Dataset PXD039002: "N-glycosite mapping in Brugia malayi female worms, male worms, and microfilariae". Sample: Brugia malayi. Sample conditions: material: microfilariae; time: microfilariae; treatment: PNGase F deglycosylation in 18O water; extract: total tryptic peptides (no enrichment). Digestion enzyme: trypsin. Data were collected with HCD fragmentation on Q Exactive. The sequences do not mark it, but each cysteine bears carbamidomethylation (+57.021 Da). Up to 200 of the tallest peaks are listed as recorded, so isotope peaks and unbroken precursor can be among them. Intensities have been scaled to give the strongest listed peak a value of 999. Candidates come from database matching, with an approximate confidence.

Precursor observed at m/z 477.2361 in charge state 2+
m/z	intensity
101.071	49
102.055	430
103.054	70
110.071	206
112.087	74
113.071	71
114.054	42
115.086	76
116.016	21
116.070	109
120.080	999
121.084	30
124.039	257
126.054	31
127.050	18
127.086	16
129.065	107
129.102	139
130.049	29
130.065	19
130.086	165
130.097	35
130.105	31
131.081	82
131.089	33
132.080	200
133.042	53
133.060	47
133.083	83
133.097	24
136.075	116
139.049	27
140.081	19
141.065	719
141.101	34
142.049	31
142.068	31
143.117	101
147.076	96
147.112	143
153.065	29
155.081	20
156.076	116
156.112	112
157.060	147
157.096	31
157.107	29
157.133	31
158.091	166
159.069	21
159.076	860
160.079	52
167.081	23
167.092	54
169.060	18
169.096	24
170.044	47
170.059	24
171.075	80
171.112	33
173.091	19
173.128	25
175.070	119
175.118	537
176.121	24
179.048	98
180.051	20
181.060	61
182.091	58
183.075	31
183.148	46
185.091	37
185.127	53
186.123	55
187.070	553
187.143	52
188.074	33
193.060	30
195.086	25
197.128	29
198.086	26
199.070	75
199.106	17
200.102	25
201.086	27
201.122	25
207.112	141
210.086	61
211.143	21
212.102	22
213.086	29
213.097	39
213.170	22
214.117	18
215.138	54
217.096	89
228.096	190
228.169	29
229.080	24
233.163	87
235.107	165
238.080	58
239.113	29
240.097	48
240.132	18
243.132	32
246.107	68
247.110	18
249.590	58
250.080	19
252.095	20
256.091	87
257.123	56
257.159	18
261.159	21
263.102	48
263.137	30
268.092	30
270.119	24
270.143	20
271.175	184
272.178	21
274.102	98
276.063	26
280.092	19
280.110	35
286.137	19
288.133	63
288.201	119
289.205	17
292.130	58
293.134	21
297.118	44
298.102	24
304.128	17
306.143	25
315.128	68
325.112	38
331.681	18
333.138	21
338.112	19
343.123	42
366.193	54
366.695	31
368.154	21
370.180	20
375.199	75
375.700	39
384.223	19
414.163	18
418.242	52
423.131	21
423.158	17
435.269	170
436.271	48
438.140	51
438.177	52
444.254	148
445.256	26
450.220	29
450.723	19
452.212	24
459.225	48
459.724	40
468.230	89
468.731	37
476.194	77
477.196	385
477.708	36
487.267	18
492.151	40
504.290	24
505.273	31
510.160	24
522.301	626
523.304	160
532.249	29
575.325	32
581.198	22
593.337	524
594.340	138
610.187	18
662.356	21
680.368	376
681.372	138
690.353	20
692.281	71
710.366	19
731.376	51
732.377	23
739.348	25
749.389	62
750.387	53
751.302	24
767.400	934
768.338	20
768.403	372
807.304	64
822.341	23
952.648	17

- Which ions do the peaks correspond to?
  E immonium = 102.055; R-NH3 immonium = 112.087; F immonium = 120.080; F immonium isotope = 121.084; int SS-CO = 147.076; int SS-H2O = 157.060; y1-H2O = 157.107; y1-NH3 = 158.091; a2 = 159.076; a2 isotope = 160.079; b2-H2O = 169.060; int SS = 175.070; y1 = 175.118; y1 isotope = 176.121; b2 = 187.070; b2 isotope = 188.074; int SF-CO = 207.112; int SF-H2O = 217.096; int FL-CO = 233.163; int SF = 235.107; a3 = 246.107; a3 isotope = 247.110; b3-H2O = 256.091; int FL = 261.159; y2-NH3 = 271.175; y2-NH3 isotope = 272.178; b3 = 274.102; int ASF-H2O = 288.133; y2 = 288.201; y2 isotope = 289.205; int ASF = 306.143; y6-H2O^2+ = 331.681; int SSAS = 333.138; b4-H2O = 343.123; y7-H2O^2+ = 375.199; y7-H2O^2+ isotope = 375.700; b5-H2O = 414.163; y3-NH3 = 418.242; y3 = 435.269; y3 isotope = 436.271; precursor-H2O^2+ = 468.230; precursor-H2O^2+ isotope = 468.731; y4-H2O = 504.290; y4-NH3 = 505.273; y4 = 522.301; y4 isotope = 523.304; y5-H2O = 575.325; y5 = 593.337; y5 isotope = 594.340; y6-H2O = 662.356; y6 = 680.368; y6 isotope = 681.372; y7-H2O = 749.389; y7-H2O isotope = 750.387; y7 = 767.400; y7 isotope = 768.403

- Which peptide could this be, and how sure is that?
  * GESSASFLR (confident, 99%)

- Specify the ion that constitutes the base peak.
  Ion F immonium is the peak at m/z 120.080: the immonium ion of phenylalanine.

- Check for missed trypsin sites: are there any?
  None.